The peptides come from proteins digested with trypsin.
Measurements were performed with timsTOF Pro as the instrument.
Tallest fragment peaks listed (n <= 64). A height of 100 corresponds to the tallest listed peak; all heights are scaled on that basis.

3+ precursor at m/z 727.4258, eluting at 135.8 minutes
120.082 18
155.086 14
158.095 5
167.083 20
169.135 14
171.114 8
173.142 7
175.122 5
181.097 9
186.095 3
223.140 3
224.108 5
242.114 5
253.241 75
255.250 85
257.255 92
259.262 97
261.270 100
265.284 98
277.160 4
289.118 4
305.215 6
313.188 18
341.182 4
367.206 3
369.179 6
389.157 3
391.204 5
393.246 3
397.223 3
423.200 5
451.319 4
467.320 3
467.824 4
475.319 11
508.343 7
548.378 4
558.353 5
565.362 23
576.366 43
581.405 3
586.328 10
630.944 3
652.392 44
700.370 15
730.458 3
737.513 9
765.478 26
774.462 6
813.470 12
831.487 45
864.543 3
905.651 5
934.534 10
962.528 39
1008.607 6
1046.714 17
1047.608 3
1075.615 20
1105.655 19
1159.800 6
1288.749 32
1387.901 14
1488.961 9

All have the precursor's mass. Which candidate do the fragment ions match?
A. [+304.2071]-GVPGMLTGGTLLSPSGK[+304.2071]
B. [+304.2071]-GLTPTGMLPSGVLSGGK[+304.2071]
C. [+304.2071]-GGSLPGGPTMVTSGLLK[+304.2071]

Choice B, [+304.2071]-GLTPTGMLPSGVLSGGK[+304.2071]. Matched b and y ions: 4 for A, 14 for B and 1 for C.

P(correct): 99%
Explained peaks: 451.319 (y1) | 508.343 (y2) | 565.362 (y3) | 652.392 (y4) | 765.478 (y5) | 864.543 (y6) | 1008.607 (y8) | 1105.655 (y9) | 475.319 (b2) | 576.366 (b3) | 774.462 (b5) | 831.487 (b6) | 962.528 (b7) | 1075.615 (b8) | 558.353 (b3-H2O) | 813.470 (b6-H2O) | 548.378 (a3) | 934.534 (a7) | 242.114 (int. PSG) | 341.182 (int. PSGV) | 305.215 (whole tag)
Probable co-eluting peptide: [+304.2071]-K[+304.2071]PVILEVTPGGFDQINPVTNR, 4+, precursor 726.42. Ions: 586.328 (y5) | 700.370 (y6) | 1046.714 (b4) | 1159.800 (b5) | 1488.961 (b8)